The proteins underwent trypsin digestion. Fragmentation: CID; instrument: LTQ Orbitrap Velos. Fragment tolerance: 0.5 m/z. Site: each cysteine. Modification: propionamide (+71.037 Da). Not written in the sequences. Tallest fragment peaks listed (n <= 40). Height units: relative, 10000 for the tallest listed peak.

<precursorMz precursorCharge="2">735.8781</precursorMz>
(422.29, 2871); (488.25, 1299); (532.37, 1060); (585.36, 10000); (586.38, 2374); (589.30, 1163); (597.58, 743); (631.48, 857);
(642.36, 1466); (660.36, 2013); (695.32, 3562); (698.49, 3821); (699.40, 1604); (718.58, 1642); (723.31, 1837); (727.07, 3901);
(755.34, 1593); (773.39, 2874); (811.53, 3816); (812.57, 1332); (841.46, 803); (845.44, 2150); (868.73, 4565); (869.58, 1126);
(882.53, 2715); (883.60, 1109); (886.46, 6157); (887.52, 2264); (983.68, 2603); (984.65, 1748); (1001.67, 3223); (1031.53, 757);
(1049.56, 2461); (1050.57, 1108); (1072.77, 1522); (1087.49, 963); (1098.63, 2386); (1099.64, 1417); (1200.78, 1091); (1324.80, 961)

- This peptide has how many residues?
  It has 13 residues.

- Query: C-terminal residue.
  K, that is, lysine.

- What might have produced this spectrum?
  SGDLDTALIYFQK
Est. probability: 99%

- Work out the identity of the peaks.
  422.29 (y3) | 585.36 (y4) | 698.49 (y5) | 811.53 (y6) | 882.53 (y7) | 983.68 (y8) | 1098.63 (y9) | 488.25 (b5) | 589.30 (b6) | 660.36 (b7) | 773.39 (b8) | 886.46 (b9) | 1049.56 (b10) | 1324.80 (b12) | 597.58 (y10-H2O^2) | 642.36 (b7-H2O) | 755.34 (b8-H2O) | 1031.53 (b10-H2O) | 727.07 (prec-H2O^2) | 586.38 (y4 13C) | 699.40 (y5 13C) | 812.57 (y6 13C) | 883.60 (y7 13C) | 887.52 (b9 13C) | 984.65 (y8 13C) | 1050.57 (b10 13C) | 1099.64 (y9 13C)

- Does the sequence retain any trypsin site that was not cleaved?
  Missed cleavages: none.